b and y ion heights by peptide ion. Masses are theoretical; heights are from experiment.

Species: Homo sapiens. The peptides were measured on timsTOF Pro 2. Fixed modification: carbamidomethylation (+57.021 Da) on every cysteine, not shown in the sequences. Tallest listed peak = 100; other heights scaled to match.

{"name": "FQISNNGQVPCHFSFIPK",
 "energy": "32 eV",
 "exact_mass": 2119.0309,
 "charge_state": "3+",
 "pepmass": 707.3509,
 "productMz": [244.166, 276.134, 476.250, 566.784, 708.858, 738.419, 761.358, 765.880, 822.901, 866.417, 875.477, 889.416, 922.959, 938.944, 988.485, 1132.561, 1231.629],
 "i": [52, 80, 59, 70, 57, 31, 41, 54, 90, 62, 6, 34, 54, 47, 56, 100, 31],
 "assignment": ["y2+", "b2+", "b4+", "y9++", "y12++", "y6+", "b7+", "y13++", "y14++", "y15++", "y7+", "b8+", "y16++", "b16++", "b9+", "y9+", "y10+"]}

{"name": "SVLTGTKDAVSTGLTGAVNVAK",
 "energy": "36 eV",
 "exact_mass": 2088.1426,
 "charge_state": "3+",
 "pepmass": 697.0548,
 "productMz": [458.261, 465.274, 515.798, 580.812, 608.848, 644.367, 658.388, 687.404, 816.452, 929.541, 1216.690],
 "i": [60, 100, 15, 82, 75, 98, 92, 49, 43, 78, 36],
 "assignment": ["b5+", "y10++", "y11++", "b12++", "y13++", "y14++", "y7+", "b7+", "y17++", "y10+", "y13+"]}

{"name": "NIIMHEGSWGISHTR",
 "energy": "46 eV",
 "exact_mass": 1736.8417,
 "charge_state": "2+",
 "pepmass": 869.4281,
 "productMz": [500.258, 738.360, 882.414, 1000.496, 1129.538, 1266.597, 1397.638],
 "i": [73, 82, 53, 64, 61, 44, 100],
 "assignment": ["y4+", "b6+", "b8+", "y9+", "y10+", "y11+", "y12+"]}

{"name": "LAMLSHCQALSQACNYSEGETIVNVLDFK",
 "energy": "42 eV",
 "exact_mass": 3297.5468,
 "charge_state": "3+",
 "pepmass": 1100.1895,
 "productMz": [409.208, 471.220, 506.739, 522.292, 563.281, 621.361, 706.345, 725.875, 735.404, 834.472, 924.913, 941.433, 947.556, 968.429, 979.962, 1032.950, 1043.991, 1048.604, 1087.507, 1125.554, 1212.586, 1233.048, 1234.668, 1340.645, 1363.710, 1450.742, 1613.806, 1685.756],
 "i": [26, 53, 66, 39, 38, 34, 10, 100, 40, 35, 42, 14, 37, 37, 47, 42, 32, 22, 51, 21, 22, 58, 4, 42, 28, 8, 30, 41],
 "assignment": ["y3+", "b8++", "b9++", "y4+", "b10++", "y5+", "b13++", "y13++", "y6+", "y7+", "b16++", "b8+", "y8+", "b17++", "y17++", "b18++", "y18++", "y9+", "y19++", "b10+", "b11+", "b22++", "y11+", "b12+", "y12+", "y13+", "y14+", "b15+"]}

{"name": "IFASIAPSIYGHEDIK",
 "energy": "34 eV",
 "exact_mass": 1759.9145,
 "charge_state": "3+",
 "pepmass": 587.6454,
 "productMz": [260.197, 261.160, 332.197, 419.229, 431.209, 487.751, 504.266, 531.267, 579.793, 615.312, 641.325, 698.347, 700.403, 715.370, 861.410, 974.494, 1061.526, 1158.579, 1229.616],
 "i": [42, 30, 39, 56, 77, 87, 53, 65, 100, 59, 36, 58, 48, 35, 32, 45, 37, 33, 38],
 "assignment": ["y2+", "b2+", "b3+", "b4+", "y7++", "y8++", "y4+", "y9++", "y10++", "y11++", "y5+", "y6+", "b7+", "y13++", "y7+", "y8+", "y9+", "y10+", "y11+"]}

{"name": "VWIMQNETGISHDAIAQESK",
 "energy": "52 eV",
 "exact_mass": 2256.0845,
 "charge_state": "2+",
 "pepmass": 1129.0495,
 "productMz": [286.155, 399.239, 562.283, 675.367, 746.404, 772.381, 861.431, 901.424, 998.490, 1059.493, 1255.628, 1259.609, 1356.675],
 "i": [100, 70, 81, 81, 53, 39, 33, 71, 50, 54, 29, 77, 7],
 "assignment": ["b2+", "b3+", "y5+", "y6+", "y7+", "b6+", "y8+", "b7+", "y9+", "b9+", "y12+", "b11+", "y13+"]}